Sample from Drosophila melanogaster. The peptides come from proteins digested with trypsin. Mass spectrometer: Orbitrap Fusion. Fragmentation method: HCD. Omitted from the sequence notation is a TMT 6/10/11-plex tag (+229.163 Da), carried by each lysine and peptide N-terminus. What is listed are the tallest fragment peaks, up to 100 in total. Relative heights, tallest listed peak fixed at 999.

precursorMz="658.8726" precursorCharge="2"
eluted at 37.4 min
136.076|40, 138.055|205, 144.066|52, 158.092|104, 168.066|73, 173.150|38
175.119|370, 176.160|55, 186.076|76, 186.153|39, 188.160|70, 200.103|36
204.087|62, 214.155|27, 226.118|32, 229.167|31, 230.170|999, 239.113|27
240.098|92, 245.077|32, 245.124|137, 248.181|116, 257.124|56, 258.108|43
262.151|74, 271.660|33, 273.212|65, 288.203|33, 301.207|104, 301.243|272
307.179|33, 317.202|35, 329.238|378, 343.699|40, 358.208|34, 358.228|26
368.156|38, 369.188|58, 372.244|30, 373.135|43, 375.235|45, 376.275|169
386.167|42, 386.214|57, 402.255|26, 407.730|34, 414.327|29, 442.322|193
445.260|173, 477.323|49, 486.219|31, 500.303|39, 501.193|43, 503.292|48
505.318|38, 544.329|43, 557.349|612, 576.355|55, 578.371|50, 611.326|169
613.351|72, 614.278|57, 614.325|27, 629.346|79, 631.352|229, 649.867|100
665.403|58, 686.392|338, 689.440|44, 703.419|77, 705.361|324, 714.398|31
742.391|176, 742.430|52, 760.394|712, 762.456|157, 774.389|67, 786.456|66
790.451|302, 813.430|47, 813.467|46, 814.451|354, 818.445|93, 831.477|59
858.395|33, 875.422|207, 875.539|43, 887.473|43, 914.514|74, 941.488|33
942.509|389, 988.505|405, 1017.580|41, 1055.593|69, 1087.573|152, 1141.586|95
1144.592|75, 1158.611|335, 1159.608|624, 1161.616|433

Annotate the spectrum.
175.12 -> y1 +R, 262.15 -> y2 +S, 375.24 -> y3 +I, 503.29 -> y4 +Q, 631.35 -> y5 +Q, 760.39 -> y6 +E, 875.42 -> y7 +D, 988.51 -> y8 +I, 329.24 -> b1 +V, 442.32 -> b2 +I, 557.35 -> b3 +D, 686.39 -> b4 +E, 814.45 -> b5 +Q, 942.51 -> b6 +Q, 1055.59 -> b7 +I, 158.09 -> y1-NH3, 245.12 -> y2-NH3, 358.21 -> y3-NH3, 614.33 -> y5-NH3, 742.39 -> y6-H2O, 858.40 -> y7-NH3, 301.24 -> a1, 414.33 -> a2, 786.46 -> a5, 914.51 -> a6, 649.87 -> p-H2O 2+, 240.10 -> internal-EQ-H2O, 245.08 -> internal-DE, 257.12 -> internal-QQ, 258.11 -> internal-EQ, 368.16 -> internal-EQQ-H2O, 373.14 -> internal-DEQ, 386.17 -> internal-EQQ, 486.22 -> internal-IDEQ, 501.19 -> internal-DEQQ, 230.17 -> whole tag

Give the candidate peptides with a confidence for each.
1. VIDEQQISR - 0.99

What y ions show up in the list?
y1, y2, y3, y4, y5, y6, y7 and y8.

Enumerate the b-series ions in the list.
b1, b2, b3, b4, b5, b6 and b7.

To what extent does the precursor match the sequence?
Error +0.6 ppm vs. calculated m/z 658.8722.

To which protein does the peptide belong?
Transcriptional regulator ATRX homolog (XNP, Q9GQN5), residues 1069 to 1077.